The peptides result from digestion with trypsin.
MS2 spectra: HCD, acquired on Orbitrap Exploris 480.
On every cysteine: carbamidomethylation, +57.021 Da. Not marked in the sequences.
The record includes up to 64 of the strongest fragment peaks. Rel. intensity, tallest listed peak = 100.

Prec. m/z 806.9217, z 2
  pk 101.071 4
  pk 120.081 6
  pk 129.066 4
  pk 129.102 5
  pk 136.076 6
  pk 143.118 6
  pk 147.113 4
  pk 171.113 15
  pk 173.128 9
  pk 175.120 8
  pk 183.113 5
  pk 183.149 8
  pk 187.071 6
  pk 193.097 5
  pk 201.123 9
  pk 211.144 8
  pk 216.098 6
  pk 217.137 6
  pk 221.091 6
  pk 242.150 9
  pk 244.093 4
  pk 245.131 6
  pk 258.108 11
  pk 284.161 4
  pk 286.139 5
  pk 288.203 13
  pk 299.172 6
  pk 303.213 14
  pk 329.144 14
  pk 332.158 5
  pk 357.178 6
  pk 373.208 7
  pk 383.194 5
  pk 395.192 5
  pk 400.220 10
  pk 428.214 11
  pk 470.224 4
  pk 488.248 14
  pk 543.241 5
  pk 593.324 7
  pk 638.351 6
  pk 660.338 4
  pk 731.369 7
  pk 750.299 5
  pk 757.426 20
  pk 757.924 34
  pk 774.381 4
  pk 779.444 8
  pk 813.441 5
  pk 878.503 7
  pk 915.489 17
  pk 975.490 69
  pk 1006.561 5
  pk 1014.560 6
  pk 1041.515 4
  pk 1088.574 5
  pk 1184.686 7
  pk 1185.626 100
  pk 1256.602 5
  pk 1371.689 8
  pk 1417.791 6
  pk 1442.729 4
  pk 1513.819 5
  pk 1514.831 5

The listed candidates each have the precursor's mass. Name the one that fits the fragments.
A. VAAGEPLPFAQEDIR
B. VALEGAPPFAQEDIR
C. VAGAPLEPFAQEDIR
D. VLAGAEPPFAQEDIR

A, peptide VAAGEPLPFAQEDIR. b and y ions matched in the spectrum: 14 for A, 9 for B, 10 for C and 7 for D.

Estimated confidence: 0.99
Fragment ions:
y1	175.120
y2	288.203
y6	731.369
y8	975.490
y8 2+	488.248
y9	1088.574
y10	1185.626
y12	1371.689
y13	1442.729
b2	171.113
b3	242.150
b4	299.172
b5	428.214
b7	638.351
a2	143.118
a5	400.220
internal-AG	129.066
internal-PL-CO	183.149
internal-GE	187.071
internal-PL	211.144
internal-PF	245.131
internal-QE	258.108
internal-AQE	329.144
imm. Q	101.071
imm. F	120.081